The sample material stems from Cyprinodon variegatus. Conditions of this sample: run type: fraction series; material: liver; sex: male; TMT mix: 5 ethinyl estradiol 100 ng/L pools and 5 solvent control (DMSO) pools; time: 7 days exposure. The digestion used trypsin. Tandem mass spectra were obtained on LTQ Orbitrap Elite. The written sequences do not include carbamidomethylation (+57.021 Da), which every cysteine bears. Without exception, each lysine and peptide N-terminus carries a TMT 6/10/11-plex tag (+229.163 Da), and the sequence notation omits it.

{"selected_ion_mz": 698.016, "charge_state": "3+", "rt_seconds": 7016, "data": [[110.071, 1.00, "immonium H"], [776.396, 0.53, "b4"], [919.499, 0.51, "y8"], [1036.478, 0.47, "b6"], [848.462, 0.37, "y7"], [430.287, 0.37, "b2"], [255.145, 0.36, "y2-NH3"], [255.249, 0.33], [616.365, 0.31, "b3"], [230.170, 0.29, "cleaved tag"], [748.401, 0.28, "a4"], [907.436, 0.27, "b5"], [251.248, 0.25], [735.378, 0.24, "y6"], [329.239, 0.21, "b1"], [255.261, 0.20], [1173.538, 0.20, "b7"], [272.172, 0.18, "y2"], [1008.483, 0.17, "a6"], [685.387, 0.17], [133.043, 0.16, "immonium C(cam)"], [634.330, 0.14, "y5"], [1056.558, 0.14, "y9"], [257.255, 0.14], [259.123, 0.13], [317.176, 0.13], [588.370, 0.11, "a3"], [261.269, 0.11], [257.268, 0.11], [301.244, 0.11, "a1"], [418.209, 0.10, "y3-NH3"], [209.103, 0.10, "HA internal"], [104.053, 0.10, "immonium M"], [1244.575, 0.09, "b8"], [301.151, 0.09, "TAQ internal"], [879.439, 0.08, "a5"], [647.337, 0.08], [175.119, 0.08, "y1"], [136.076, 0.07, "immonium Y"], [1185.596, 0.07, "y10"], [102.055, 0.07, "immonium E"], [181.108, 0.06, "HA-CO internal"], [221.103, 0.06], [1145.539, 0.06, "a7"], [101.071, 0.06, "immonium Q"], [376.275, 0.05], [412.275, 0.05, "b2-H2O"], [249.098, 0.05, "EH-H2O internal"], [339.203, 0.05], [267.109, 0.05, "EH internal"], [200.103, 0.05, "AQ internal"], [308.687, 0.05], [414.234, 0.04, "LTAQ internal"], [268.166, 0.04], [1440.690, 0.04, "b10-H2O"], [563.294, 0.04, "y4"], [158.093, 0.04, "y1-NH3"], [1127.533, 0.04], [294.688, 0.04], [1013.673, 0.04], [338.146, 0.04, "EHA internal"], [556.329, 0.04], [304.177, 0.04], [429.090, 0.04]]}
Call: VTWCMEHALTAQYPR
Estimated probability: 99%
Other possibilities: nothing close
Mods: only the fixed ones
Formula: C90[13C]4H143N24[15N]O25S2
Bonds covered: 13 of 14
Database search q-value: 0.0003
Residues whose order the peaks leave open: Q12-Y13